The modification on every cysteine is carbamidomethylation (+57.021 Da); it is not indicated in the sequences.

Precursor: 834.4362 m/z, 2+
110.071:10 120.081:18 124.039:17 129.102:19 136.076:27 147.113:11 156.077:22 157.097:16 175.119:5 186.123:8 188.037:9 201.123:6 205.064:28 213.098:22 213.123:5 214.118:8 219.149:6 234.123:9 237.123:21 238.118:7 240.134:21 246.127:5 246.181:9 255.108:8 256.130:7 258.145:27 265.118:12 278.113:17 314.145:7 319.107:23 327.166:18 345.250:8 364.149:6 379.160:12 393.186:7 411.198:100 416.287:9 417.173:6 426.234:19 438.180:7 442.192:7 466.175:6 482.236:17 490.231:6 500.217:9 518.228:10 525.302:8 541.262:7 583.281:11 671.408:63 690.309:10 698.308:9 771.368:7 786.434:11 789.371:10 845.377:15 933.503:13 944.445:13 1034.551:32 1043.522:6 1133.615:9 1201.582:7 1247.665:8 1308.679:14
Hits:
1. GVTYNVTFDPSAAVVK (99%)
Modified residues: none; Molecular formula: C76H118N18O24; Monoisotopic mass: 1666.8566 Da; Mass error: +0.7 ppm; Matched intensity: 43%; Backbone bonds with an ion: 12 of 15; Neutral mass: 1666.858 Da; Order not shown by the fragments: G1-V2, P10-A12
Peak assignments:
120.081: immonium F
129.102: a2
136.076: immonium Y
147.113: y1
157.097: b2
238.118: PSA-H2O internal
240.134: b3-H2O
246.181: y2
256.130: PSA internal
258.145: b3
327.166: PSAA internal
345.250: y3
364.149: TFD internal
379.160: TYN internal
416.287: y4
426.234: PSAAV internal
518.228: b5-NH3
525.302: PSAAVV internal
671.408: y7
786.434: y8
933.503: y9
1034.551: y10
1133.615: y11
1247.665: y12

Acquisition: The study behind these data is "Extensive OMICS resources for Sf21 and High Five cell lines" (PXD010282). The study's record names Spodoptera frugiperda and Trichoplusia ni. enzyme=trypsin. Fragment peaks have been charge-reduced to 1+ wherever their charge could be determined.